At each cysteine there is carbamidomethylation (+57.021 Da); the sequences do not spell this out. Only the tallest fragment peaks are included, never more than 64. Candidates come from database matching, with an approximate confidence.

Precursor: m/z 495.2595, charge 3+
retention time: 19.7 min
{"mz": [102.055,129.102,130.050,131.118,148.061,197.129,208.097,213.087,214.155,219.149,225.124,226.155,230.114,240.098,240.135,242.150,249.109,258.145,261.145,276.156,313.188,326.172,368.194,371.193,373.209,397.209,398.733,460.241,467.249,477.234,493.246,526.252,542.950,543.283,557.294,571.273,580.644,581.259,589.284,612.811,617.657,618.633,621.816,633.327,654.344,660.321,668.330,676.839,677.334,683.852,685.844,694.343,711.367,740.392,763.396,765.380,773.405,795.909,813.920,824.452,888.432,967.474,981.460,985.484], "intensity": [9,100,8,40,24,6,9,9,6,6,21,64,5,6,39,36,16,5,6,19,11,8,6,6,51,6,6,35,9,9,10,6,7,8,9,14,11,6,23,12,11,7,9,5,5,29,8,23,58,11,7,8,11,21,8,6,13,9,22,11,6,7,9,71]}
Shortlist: {"LQEKPDLAESPKE": "almost certain"}
Precursor error: +0.1 ppm
Share of listed intensity explained: 61%
Cleavages seen: 12 of 12
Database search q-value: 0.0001
Neutral mass: 1482.757 Da
Stretches of unproven order: none
Identified fragments: imm(E) (102.055), y1-H2O (130.050), y1 (148.061), int PD (213.087), a2 (214.155), b2-NH3 (225.124), int KP (226.155), b2 (242.150), y2-H2O (258.145), y2 (276.156), int SPK (313.188), int PDL (326.172), b3 (371.193), y3 (373.209), int PDLA (397.209), y4 (460.241), y9²⁺ (493.246), int PDLAE (526.252), y10²⁺ (557.294), y5-H2O (571.273), y5 (589.284), y11-H2O²⁺ (612.811), y11²⁺ (621.816), y6 (660.321), y12-H2O²⁺ (676.839), y12-NH3²⁺ (677.334), y12²⁺ (685.844), b6-NH3 (694.343), b6 (711.367), y7 (773.405), b7 (824.452), y8 (888.432), y9-H2O (967.474), y9 (985.484)

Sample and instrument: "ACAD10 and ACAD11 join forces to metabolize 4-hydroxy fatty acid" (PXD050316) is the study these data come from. The biological material was derived from Homo sapiens. Proteins were cut into peptides with Glu-C. Precursors were fragmented using HCD; instrument: Orbitrap Fusion Lumos.